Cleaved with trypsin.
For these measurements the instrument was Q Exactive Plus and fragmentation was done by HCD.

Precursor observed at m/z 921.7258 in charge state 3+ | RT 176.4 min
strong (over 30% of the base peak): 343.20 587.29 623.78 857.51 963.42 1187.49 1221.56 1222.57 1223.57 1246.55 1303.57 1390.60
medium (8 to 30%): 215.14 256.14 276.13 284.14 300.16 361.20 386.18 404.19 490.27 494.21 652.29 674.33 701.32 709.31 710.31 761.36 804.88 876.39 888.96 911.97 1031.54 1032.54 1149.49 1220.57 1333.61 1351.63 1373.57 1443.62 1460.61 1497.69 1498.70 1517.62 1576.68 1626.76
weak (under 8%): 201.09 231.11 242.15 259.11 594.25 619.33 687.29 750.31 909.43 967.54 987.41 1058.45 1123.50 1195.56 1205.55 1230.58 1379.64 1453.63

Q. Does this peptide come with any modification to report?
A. Yes. To be listed: oxidation on M1.

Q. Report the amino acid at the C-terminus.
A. It is arginine (R).

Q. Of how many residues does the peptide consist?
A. 23 residues.

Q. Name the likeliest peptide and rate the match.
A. M[Oxidation]RNPWGNDAEWSGPWSDSSPEWR
Match probability: 99%

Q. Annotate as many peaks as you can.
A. 963.42 is y8 | 1187.49 is b10 | 1303.57 is y11 | 1246.55 is y10 | 623.78 is y10 2+ | 587.29 is y4 | 1390.60 is y12 | 876.39 is y7 | 1517.62 is b13 | 761.36 is y6 | 701.32 is b5 | 1373.57 is b11 | 361.20 is y2 | 284.14 is int PW | 1460.61 is b12 | 1149.49 is y9 | 652.29 is y11 2+ | 674.33 is y5 | 1576.68 is y13 | 494.21 is b8 2+ | 256.14 is int PW-CO | 1058.45 is b9 | 1453.63 is b13-CH4SO | 687.29 is b11 2+ | 594.25 is b10 2+ | 987.41 is b8 | 750.31 is b13-H2O 2+ | 201.09 is b3-NH3 2+